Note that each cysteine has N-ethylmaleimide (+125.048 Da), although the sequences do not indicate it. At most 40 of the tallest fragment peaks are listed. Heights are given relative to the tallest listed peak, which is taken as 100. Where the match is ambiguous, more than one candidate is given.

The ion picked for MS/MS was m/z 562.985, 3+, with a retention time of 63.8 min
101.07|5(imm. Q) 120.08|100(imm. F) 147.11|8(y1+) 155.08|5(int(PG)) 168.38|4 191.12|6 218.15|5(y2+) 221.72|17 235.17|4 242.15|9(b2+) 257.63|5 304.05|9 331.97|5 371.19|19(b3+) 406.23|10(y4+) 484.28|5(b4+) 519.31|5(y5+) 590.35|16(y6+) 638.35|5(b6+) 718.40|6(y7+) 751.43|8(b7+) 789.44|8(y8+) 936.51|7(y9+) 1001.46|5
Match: IQELPGIFAQALSTAK
Conf.: 0.99
Mods: none
Calculated mass: 1685.9352 Da
Cleavages seen: 12 of 15
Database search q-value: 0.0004
Protein match: Chaperone SurA (surA, P0ABZ8)
Protein's organism: Escherichia coli
Observed mass: 1685.933 Da

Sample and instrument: Origin (species): Escherichia coli. Benchmarking study for the cross-linked peptide search engine pLink 2 using 15N metabolically labeled datasets. This run belongs to the E. coli disulfide (SS) dataset: periplasmic proteins from unlabeled and 15N-labeled E. coli cells mixed 1:1, used to evaluate identification precision of native disulfide cross-links. Recorded for this sample: material: periplasmic proteins; medium: M9 medium; mixed: unlabeled and 15N-labeled cells; fraction: 7. Proteins were cut into peptides with trypsin. MS instrument: Q Exactive | fragmentation: HCD.